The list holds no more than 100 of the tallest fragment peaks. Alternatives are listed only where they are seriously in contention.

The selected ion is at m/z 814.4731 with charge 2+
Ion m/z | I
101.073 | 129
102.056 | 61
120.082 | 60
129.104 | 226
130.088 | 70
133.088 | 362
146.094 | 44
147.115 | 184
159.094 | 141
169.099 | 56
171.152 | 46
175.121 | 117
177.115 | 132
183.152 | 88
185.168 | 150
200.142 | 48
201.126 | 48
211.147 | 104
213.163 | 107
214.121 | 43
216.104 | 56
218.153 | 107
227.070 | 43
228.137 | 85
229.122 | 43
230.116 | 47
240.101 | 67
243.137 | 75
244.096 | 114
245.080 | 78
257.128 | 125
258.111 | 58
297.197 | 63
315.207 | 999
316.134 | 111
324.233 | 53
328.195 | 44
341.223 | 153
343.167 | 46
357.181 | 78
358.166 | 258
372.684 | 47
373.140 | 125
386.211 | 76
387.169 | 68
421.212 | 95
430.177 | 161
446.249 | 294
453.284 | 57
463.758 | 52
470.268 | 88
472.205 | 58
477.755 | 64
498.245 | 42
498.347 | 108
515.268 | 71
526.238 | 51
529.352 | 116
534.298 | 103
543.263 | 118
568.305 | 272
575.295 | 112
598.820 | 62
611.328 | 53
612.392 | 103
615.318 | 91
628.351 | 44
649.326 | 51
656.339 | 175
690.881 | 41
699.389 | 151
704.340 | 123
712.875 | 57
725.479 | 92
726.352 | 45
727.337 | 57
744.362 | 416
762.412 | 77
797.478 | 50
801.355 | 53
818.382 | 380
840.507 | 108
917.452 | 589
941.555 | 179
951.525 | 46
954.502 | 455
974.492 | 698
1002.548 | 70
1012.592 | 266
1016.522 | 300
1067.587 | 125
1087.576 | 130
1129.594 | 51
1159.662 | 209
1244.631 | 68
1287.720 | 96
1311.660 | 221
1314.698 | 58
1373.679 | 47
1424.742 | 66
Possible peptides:
- IVQQFATDINPLIR (confidence 99%)
Modified residues: none; Formula: C74H122N20O21; Calculated mass: 1626.9093 Da; Measured neutral mass: 1626.932 Da; Stretches of unproven order: I1-V2, P11-I13
Peak identities:
| m/z | ion |
|---|---|
| 175.121 | y1 |
| 498.347 | y4 |
| 612.392 | y5 |
| 725.479 | y6 |
| 840.507 | y7 |
| 941.555 | y8 |
| 1012.592 | y9 |
| 1159.662 | y10 |
| 1287.720 | y11 |
| 213.163 | b2 |
| 341.223 | b3 |
| 699.389 | y12-H2O++ |
| 185.168 | a2 |
| 101.073 | immonium Q |
| 120.082 | immonium F |
Probably mixed in: KQETQEPLLEDLVVNEEMPAK (3+), giving y1 147.115, y2 218.153, y3 315.207, b3 386.211, y4 446.249, y5 575.295, b5 615.318, y6 704.340, b6 744.362, y7 818.382, y8 917.452, b8 954.502, y9 1016.522, b9 1067.587, y11 1244.631, b11 1311.660, y12 1373.679, b12 1424.742

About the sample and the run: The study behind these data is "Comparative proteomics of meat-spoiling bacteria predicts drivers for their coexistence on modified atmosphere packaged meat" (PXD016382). Conditions of this sample: material: bacterial cells; medium: meat simulation medium; time: exponential growth phase. Digestion enzyme: trypsin. The instrument in this experiment was Q Exactive HF-X; ions were fragmented by HCD.